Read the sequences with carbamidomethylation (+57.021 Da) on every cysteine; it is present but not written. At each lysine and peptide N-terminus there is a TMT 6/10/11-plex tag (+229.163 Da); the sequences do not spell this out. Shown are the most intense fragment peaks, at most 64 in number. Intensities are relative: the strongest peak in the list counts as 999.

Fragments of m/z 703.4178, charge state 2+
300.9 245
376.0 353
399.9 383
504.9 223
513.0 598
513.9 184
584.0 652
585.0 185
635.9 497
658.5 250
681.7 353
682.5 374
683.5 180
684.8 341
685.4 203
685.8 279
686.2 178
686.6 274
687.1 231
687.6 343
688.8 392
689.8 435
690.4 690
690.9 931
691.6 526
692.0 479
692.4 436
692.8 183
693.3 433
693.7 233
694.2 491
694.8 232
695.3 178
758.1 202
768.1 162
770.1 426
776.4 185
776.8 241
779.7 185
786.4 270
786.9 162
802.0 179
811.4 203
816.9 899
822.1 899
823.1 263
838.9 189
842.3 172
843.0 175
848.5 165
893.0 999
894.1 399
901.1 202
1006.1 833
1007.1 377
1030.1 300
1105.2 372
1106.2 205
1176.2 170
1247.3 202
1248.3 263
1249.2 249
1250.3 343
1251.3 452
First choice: AVIAWMEK, 99%
Molecular formula: C60[13C]8H110N12[15N]2O15S | Theoretical neutral mass: 1404.8205 Da | Error: +0.4 ppm | Cleavages seen: 7 of 7 | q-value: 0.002 | Source protein: Inactive carboxypeptidase-like protein X2 (CPXM2, Q8N436) | Species: Homo sapiens | Measured neutral mass: 1404.821 Da | Order not fixed by the main ion series: none
Labelled peaks:
y1: 376.0
y2: 504.9
y3: 635.9
y4: 822.1
y5: 893.0
y6: 1006.1
y7: 1105.2
b1: 300.9
b2: 399.9
b3: 513.0
b4: 584.0
b5: 770.1
b6: 901.1
b7: 1030.1
p-H2O(2+): 694.2
b3 isotope: 513.9
b4 isotope: 585.0
y4 isotope: 823.1
y5 isotope: 894.1
y6 isotope: 1007.1
y7 isotope: 1106.2

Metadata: The sample was sourced from Homo sapiens. Recorded for this sample: material: lens capsule; fraction: 35% acetonitrile elution step. Digestion was done with trypsin. Spectra were recorded on Orbitrap Fusion using CID fragmentation. Fragment m/z values are accurate only to about 0.5.